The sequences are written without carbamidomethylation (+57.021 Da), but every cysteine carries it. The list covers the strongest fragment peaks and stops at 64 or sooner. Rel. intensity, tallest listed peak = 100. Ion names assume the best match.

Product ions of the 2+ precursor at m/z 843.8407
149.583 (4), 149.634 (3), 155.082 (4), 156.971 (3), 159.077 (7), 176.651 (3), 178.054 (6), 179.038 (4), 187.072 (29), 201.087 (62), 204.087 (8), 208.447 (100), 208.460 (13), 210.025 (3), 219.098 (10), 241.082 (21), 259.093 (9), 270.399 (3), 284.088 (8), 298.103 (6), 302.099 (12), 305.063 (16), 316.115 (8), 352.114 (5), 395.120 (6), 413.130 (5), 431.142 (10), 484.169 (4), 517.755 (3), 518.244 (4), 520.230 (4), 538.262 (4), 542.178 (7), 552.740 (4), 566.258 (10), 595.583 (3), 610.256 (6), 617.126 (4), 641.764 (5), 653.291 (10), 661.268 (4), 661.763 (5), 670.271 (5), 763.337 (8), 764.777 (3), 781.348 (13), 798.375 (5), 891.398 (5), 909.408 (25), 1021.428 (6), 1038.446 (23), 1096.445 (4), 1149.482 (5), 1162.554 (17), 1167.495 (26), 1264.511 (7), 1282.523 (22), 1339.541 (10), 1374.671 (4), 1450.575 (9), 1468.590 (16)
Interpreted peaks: y2 = 219.10; b2 = 187.07; b5 = 566.26; b6 = 653.29; b7 = 781.35; b8 = 909.41; b9 = 1038.45; b10 = 1167.50; b11 = 1282.52; b11++ = 641.76; b12 = 1339.54; b12++ = 670.27; b13 = 1468.59; y2-H2O = 201.09; b7-H2O = 763.34; b8-H2O = 891.40; b9-NH3 = 1021.43; b10-H2O = 1149.48; b11-H2O = 1264.51; b12-H2O++ = 661.27; b12-NH3++ = 661.76; b13-H2O = 1450.58; a2 = 159.08; a5 = 538.26; int(EE-H2O) = 241.08; int(EE) = 259.09; int(EDG-H2O) = 284.09; int(GEE-H2O) = 298.10; int(EDG) = 302.10; int(GEE) = 316.12; int(EEDG) = 431.14
Assignment: GELEHSQQEEDGEEA
Assignment confidence: 98%
Mods: none; Molecular formula: C66H99N19O33; Monoisotopic mass: 1685.6653 Da; Error: +0.9 ppm; Explained intensity: 61%; Cleavages seen: 10 of 14; From protein: Chromogranin-A (Chga, P26339); Residues: 303-317; Species: Mus musculus; Termini: one end was not made by the enzyme; Order not shown by the fragments: G1-E2, L3-H5, E14-A15

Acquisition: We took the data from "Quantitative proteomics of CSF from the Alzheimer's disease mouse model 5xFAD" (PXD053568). The sample was prepared from Mus musculus. The sample was digested using trypsin. Fragmentation was carried out by HCD, with Q Exactive HF as the instrument.